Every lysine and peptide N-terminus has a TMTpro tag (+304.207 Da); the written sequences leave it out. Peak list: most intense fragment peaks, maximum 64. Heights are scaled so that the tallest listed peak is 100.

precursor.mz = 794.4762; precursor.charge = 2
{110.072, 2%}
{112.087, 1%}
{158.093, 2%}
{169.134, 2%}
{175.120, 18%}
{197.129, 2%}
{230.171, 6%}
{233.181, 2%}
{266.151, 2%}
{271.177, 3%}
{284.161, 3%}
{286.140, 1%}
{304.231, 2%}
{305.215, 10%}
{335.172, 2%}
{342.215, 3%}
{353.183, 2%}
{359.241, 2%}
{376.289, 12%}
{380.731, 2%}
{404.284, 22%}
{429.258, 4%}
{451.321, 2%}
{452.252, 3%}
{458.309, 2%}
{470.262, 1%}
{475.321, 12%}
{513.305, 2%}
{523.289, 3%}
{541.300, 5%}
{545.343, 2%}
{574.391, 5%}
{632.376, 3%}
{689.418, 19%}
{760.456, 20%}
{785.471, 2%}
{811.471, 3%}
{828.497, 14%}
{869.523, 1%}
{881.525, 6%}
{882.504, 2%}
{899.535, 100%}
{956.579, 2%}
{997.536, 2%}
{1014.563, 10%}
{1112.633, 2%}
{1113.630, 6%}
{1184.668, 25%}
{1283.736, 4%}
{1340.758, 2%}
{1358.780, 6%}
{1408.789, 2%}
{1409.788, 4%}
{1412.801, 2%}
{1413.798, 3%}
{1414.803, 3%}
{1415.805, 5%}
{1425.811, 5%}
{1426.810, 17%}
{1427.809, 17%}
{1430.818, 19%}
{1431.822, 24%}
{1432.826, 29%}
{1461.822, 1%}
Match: VAVDAPVSSVALR, 0.99
Elemental formula: C64[13C]7H123N17[15N]2O21
Precursor mass error: +3.9 ppm
Explained intensity: 65%
Backbone bonds with an ion: 10 of 12
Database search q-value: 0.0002
Explained peaks:
899.535  y_9
1184.668  y_12
404.284  b_1
760.456  b_5
689.418  b_4
175.120  y_1
828.497  y_8
475.321  b_2
376.289  a_1
1014.563  y_10
305.215  whole tag
1113.630  y_11
881.525  y_9-H2O
574.391  b_3
541.300  int PVSSVA
342.215  y_3-NH3
632.376  y_6
284.161  int PVS
271.177  y_2-NH3
811.471  y_8-NH3
545.343  y_5
997.536  y_10-NH3
158.093  y_1-NH3
266.151  int PVS-H2O
785.471  precursor-H2O^2+
1112.633  b_9-H2O
359.241  y_3
169.134  int PV-CO
956.579  b_7
458.309  y_4
882.504  y_9-NH3
197.129  int PV
470.262  int PVSSV
112.087  Imm-R-NH3
286.140  int AVD

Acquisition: Organism(s): Mus musculus. The digesting enzyme was trypsin. Run on Orbitrap Exploris 480, fragmented with HCD.